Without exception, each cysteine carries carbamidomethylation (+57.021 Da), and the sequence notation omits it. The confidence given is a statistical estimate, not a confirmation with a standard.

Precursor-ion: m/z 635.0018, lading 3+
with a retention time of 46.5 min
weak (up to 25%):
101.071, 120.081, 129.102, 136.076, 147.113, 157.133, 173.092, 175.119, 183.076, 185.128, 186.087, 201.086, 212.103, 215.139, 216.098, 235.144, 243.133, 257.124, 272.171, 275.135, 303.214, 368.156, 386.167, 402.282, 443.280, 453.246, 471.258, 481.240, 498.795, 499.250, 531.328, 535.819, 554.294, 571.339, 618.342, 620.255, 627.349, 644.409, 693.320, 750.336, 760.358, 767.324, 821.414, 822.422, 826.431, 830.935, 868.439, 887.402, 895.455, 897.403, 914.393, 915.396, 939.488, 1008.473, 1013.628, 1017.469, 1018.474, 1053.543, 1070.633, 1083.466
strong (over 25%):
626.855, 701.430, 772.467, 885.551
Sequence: LENNEKLQIKYEEPR, probability 90%
Modified residues: none
Chemical formula: C83H135N23O28
Theoretical neutral mass: 1901.9847 Da
Order not shown by the fragments: N3-I9, Y11-E13
Fragment annotation:
175.119  y1
272.171  y2
693.320  y5
821.414  y6
830.935  y13^2
554.294  y13^3
895.455  y14^2
243.133  b2
822.422  y13-NH3^2
215.139  a2
101.071  Q immonium
136.076  Y immonium

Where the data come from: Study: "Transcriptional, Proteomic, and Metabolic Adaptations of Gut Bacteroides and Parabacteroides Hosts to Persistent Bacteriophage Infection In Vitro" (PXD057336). Digestion enzyme: trypsin. The instrument in this experiment was Orbitrap Exploris 480; ions were fragmented by HCD.